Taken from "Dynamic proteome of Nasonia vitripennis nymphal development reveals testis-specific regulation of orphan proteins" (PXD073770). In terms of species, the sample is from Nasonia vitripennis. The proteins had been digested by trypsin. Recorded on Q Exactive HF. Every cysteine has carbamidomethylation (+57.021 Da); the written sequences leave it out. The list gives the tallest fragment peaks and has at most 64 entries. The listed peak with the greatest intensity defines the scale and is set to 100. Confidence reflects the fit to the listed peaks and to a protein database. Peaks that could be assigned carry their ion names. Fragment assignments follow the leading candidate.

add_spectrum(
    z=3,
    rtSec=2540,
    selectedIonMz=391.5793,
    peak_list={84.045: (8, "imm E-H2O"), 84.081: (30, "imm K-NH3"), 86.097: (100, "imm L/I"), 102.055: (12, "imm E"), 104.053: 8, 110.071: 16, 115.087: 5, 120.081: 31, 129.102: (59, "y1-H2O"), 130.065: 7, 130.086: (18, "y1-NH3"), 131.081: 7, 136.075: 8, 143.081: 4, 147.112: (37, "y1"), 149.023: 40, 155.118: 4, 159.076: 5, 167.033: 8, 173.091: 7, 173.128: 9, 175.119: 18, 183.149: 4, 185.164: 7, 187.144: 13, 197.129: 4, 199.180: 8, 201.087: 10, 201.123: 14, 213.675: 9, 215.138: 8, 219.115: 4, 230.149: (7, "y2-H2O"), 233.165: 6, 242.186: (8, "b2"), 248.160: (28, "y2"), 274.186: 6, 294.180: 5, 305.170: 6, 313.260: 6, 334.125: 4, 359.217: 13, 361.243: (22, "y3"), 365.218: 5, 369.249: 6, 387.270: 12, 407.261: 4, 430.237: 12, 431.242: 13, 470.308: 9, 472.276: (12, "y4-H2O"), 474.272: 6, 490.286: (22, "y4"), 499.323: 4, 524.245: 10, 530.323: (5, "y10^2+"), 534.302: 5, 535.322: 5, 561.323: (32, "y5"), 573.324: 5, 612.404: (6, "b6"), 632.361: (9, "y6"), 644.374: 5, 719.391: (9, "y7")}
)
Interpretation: IKLVSAAELTK
Match confidence: 99%
PTMs: none
Molecular formula: C53H97N13O16
Error: -1.3 ppm
Share of listed intensity explained: 51%
Bond coverage: 9 of 10
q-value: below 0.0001
Neutral mass: 1171.716 Da